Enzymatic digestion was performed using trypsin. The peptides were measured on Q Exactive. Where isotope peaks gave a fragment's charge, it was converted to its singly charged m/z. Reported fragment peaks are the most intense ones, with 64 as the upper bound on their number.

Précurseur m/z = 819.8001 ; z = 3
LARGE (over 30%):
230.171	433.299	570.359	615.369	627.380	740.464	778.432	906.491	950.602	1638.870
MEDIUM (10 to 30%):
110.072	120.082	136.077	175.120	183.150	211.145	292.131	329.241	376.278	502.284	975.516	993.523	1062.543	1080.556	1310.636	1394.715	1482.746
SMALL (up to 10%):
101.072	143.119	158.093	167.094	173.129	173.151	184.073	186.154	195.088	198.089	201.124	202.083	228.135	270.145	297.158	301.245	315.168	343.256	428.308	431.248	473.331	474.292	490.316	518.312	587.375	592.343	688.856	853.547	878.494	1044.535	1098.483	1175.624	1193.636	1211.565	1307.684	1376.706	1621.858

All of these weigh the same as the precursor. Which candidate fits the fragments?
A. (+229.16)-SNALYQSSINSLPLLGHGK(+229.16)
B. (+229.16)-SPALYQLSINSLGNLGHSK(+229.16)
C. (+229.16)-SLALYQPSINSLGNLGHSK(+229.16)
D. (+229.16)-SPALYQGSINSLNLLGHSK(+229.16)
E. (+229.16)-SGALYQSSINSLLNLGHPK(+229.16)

Candidate A. In terms of matched b and y ions, the counts are 17 for A, 1 for B, 1 for C, 1 for D and 2 for E.

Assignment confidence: 0.99
Peak annotations: imm Q (101.072), imm H (110.072), imm Y (136.077), GH-28 internal (167.094), SI-28 internal (173.129), LP-28 internal (183.150), NS-18 internal (184.073), GH internal (195.088), SI internal (201.124), NS internal (202.083), LP internal (211.145), IN internal (228.135), intact tag (230.171), YQ internal (292.131), SIN-18 internal (297.158), SIN internal (315.168), y(1) (376.278), b(2) (431.248), y(2) (433.299), a(3) (474.292), b(3) (502.284), PLLGH internal (518.312), y(3) (570.359), a(4) (587.375), b(4) (615.369), y(4) (627.380), y(5) (740.464), b(5) (778.432), y(6) (853.547), a(6) (878.494), b(6) (906.491), y(7) (950.602), b(7)-18 (975.516), b(7) (993.523), b(8)-18 (1062.543), b(8) (1080.556), b(9)-18 (1175.624), b(9) (1193.636), b(10) (1307.684), b(11)-18 (1376.706), b(11) (1394.715)